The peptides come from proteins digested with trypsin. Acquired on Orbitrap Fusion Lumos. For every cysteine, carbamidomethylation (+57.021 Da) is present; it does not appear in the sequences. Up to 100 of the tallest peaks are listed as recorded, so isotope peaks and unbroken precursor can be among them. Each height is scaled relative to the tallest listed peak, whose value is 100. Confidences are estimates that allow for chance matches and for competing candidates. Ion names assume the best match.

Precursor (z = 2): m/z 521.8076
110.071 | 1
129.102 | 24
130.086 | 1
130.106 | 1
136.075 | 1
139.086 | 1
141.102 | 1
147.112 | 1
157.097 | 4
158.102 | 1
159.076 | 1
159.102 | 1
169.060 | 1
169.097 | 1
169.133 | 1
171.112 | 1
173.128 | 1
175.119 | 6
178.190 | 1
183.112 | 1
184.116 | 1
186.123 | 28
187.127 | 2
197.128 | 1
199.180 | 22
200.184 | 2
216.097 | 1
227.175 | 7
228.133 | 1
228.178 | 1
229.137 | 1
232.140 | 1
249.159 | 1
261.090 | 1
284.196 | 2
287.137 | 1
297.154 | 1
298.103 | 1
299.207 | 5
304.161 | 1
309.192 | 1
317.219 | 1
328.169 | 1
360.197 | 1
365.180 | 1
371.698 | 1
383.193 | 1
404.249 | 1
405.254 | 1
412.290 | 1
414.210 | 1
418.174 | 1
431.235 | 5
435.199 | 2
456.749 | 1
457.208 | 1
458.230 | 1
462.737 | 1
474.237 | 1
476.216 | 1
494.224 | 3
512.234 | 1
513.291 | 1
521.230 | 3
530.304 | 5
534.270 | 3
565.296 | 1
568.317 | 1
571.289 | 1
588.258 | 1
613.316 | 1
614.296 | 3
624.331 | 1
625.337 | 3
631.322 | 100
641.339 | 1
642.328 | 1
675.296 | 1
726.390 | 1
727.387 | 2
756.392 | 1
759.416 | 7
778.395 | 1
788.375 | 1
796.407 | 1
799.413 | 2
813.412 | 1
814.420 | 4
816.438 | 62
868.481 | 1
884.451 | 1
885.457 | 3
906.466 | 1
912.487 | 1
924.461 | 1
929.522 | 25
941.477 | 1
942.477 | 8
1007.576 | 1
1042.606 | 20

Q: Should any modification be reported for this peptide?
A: None to report.

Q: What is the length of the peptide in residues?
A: 9 residues long.

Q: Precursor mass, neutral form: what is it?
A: Computed: 1041.601 Da. Method: (m/z − 1.00728) × 2.

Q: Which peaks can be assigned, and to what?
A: [(175.119, "y1"), (304.161, "y2"), (435.199, "y3"), (534.270, "y4"), (631.322, "y5"), (759.416, "y6"), (816.438, "y7"), (929.522, "y8"), (227.175, "b2"), (284.196, "b3"), (412.290, "b4"), (287.137, "y2-NH3"), (418.174, "y3-NH3"), (613.316, "y5-H2O"), (614.296, "y5-NH3"), (371.698, "y6-NH3++"), (799.413, "y7-NH3"), (912.487, "y8-NH3"), (456.749, "y8-NH3++"), (199.180, "a2"), (513.291, "p-NH3++"), (1042.606, "p"), (169.133, "int(PV-CO)"), (171.112, "int(LG)"), (186.123, "int(GK)"), (197.128, "int(PV)"), (261.090, "int(ME)"), (299.207, "int(LGK)"), (328.169, "int(PVM)"), (457.208, "int(PVME)"), (187.127, "int(GK) iso1"), (200.184, "a2 iso1"), (228.178, "b2 iso1")]

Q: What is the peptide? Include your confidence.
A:
  ILGKPVMER [0.99]

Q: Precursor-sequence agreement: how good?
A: Taking 521.8075 as the calculated m/z, the error equals +0.2 ppm.